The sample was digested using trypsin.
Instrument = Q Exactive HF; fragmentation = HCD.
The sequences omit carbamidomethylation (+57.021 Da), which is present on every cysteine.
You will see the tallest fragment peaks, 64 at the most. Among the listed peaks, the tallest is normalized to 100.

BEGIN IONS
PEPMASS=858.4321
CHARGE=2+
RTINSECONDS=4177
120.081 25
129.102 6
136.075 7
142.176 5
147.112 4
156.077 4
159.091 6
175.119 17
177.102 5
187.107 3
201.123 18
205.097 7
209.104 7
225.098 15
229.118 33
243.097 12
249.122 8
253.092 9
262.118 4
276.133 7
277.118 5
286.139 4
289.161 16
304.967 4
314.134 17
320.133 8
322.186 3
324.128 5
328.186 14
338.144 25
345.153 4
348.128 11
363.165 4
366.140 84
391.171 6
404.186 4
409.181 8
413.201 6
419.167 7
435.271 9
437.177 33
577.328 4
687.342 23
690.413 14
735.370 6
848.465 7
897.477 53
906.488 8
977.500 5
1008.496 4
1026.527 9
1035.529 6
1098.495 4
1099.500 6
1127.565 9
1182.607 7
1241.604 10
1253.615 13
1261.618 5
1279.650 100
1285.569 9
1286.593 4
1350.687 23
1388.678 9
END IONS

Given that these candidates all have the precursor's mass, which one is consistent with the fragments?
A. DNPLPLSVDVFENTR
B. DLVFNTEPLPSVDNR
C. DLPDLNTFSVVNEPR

B fits best. Compare the matched b and y ions: 1 for A, 11 for B and 2 for C.

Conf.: almost certain, 99%
Ions assigned: y1 +R at 175.12; y2 +N at 289.16; y3 +D at 404.19; y6 +PSV at 687.34; y8 +PL at 897.48; y9 +E at 1026.53; y10 +T at 1127.57; y11 +N at 1241.60; y12 +F at 1388.68; b2 +DL at 229.12; b3 +V at 328.19; y13-H2O++ at 735.37; a2 at 201.12; int. FNT-H2O at 345.15; int. FNT at 363.17; immonium F at 120.08